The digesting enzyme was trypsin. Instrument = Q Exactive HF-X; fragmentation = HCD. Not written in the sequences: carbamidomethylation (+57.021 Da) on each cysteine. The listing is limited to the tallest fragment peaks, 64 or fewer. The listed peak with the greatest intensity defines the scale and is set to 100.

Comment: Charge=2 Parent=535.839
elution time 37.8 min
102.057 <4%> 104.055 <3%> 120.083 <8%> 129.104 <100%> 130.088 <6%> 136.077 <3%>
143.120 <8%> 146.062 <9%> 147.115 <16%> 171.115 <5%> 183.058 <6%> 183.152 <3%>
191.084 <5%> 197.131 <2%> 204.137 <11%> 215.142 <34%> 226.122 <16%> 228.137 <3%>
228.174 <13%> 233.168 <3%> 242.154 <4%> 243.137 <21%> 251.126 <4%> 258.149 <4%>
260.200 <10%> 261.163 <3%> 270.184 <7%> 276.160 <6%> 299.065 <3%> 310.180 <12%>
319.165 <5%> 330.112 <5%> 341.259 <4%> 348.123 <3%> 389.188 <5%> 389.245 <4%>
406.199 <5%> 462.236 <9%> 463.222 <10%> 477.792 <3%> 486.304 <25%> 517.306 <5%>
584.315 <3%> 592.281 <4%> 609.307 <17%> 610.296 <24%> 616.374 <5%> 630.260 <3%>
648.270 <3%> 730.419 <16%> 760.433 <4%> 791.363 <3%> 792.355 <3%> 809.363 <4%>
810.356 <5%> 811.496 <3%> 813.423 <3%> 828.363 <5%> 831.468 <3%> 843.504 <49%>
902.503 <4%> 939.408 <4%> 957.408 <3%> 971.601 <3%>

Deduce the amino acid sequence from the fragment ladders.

The precursor's neutral mass is 1069.663 Da, given m/z 535.839 and charge 2+.

The y ladder begins at 19.018 (water plus a proton) and is read from the C-terminus:
y1 147.115: +128.097 = K
y2 260.200: +113.085 = L/I
y3 389.245: +129.045 = E
y4 517.306: +128.061 = Q
y5 616.374: +99.068 = V
y6 730.419: +114.045 = N
y7 843.504: +113.085 = L/I
y8 971.601: +128.097 = K
Last y ion to whole peptide (MH+): 99.07 = V

The b series goes from the N-terminus, and its starting value is a proton (1.007):
b2 228.174: +227.167 = a gap consistent with K + V
b3 341.259: +113.085 = L/I

The peptide that matches is VKLNVQELK, with a calculated mass of 1069.650 Da. These steps cannot tell L from I.

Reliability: 99%
Peak annotations: imm. E 102.057; y1-18 129.104; y1-17 130.088; y1 147.115; b2 228.174; y2 260.200; b3 341.259; y3 389.245; y8-17^2 477.792; y8^2 486.304; y4 517.306; y5 616.374; y6 730.419; y7 843.504; y8 971.601
Looks chimeric with: GIAASDGVAIAK/2 at m/z 536.81, with b2 171.115; b3 242.154; y8 760.433; y9 831.468; y10 902.503